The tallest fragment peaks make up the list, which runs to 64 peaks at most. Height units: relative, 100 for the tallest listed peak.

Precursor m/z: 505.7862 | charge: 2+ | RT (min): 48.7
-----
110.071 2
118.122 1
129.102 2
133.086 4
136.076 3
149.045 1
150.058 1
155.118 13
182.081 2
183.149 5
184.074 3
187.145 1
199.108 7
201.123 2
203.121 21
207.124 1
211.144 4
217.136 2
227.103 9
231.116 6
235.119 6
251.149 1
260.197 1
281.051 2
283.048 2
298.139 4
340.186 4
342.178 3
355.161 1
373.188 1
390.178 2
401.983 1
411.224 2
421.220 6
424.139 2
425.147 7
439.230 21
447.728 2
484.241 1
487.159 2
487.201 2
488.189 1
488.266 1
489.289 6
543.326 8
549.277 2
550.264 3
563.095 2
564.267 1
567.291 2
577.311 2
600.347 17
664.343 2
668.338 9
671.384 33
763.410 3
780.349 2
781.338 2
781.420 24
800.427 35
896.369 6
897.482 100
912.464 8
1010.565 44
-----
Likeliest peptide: LPEAGPGRTL (confidence 80%); else LPEAGRPALS (confidence 20%)
Another sequence also explains some of the peaks.
Peak labels under the best match: 183.149 a2; 199.108 int PE-CO; 211.144 b2; 227.103 int PE; 298.139 int PEA; 340.186 b3; 355.161 int PEAG; 411.224 b4; 543.326 y5; 600.347 y6; 671.384 y7; 800.427 y8; 897.482 y9; 1010.565 precursor

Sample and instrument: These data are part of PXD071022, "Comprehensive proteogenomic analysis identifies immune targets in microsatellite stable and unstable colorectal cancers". Sample from Homo sapiens. Conditions of this sample: material: primary tumor tissue (rectum); clinical group: rectum adenocarcinoma; extract: HLA class I peptides (W6/32 immunoprecipitation). Protease digestion: not performed. Tandem mass spectra were obtained on Orbitrap Ascend.